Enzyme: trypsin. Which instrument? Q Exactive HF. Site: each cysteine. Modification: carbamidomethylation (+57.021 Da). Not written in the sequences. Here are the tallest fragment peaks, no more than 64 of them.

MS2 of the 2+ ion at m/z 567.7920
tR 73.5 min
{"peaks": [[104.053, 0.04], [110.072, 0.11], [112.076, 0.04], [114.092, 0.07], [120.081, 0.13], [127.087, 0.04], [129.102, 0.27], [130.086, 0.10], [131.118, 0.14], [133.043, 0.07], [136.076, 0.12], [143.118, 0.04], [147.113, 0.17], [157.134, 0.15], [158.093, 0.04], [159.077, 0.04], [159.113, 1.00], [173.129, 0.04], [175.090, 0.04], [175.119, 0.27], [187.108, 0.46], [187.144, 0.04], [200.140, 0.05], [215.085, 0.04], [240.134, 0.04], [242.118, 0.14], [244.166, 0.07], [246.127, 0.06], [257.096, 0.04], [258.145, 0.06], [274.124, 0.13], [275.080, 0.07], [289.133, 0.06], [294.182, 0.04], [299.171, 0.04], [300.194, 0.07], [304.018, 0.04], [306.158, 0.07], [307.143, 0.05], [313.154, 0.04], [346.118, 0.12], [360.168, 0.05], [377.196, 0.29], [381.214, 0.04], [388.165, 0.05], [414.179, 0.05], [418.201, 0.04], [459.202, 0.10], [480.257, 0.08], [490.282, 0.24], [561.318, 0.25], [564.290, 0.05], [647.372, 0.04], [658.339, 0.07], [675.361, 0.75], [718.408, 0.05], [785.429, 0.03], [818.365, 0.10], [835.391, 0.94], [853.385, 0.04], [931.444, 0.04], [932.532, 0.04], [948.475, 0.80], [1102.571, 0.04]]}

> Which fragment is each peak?
104.05 = imm M | 133.04 = imm C(cam) | 158.09 = y1-NH3+ | 159.11 = a2+ | 175.12 = y1+ | 187.11 = b2+ | 246.13 = int. LC-CO | 274.12 = int. LC | 275.08 = int. CN | 289.13 = y2-NH3+ | 299.17 = int. NAI | 300.19 = b3+ | 306.16 = y2+ | 346.12 = int. CNA | 360.17 = y3-NH3+ | 377.20 = y3+ | 388.17 = int. LCN | 418.20 = y7++ | 459.20 = int. LCNA | 490.28 = y4+ | 561.32 = y5+ | 658.34 = y6-NH3+ | 675.36 = y6+ | 818.37 = y7-NH3+ | 835.39 = y7+ | 931.44 = y8-NH3+ | 948.48 = y8+

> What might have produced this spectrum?
SVLCNAIAMR [0.99]

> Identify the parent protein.
Radical SAM domain protein (HCCG_01166, A0ABN0BAI8), residues 291 to 300; it is shared, with other genes numbering 1.

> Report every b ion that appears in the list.
b2 and b3.

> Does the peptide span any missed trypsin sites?
No missed sites.

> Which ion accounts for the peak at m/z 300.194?
m/z 300.194 is assigned as b3+, that is, the first 3 residues (SVL), charge 1+.